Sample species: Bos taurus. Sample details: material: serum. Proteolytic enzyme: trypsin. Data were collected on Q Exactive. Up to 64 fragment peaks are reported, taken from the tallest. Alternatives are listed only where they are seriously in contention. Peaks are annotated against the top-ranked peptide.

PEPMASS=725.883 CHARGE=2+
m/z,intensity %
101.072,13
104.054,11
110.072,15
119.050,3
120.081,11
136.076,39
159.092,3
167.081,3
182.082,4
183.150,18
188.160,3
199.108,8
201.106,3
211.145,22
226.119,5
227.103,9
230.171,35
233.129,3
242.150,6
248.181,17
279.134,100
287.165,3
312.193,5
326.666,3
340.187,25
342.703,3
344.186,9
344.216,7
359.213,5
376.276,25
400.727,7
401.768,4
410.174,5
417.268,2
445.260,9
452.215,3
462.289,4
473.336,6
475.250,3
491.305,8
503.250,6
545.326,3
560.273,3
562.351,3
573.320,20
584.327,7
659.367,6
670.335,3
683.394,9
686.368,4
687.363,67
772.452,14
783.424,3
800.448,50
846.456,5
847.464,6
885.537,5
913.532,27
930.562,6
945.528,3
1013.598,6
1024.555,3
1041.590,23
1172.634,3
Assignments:
182.082,y1
279.134,y2
410.174,y3
344.216,b1
445.260,b2
573.320,b3
687.363,b4
800.448,b5
913.532,b6
1041.590,b7
1172.634,b8
670.335,b4-NH3
783.424,b5-NH3
1024.555,b7-NH3
417.268,a2
545.326,a3
659.367,a4
772.452,a5
885.537,a6
1013.598,a7
242.150,int(LQ)
101.072,Imm-Q
104.054,Imm-M
136.076,Imm-Y
230.171,whole tag
Leading candidate: (tmt)-NTQNLLQMPY, 0.99
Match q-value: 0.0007; Species: Bos taurus; Observed mass: 1449.751 Da; Order not fixed by the main ion series: none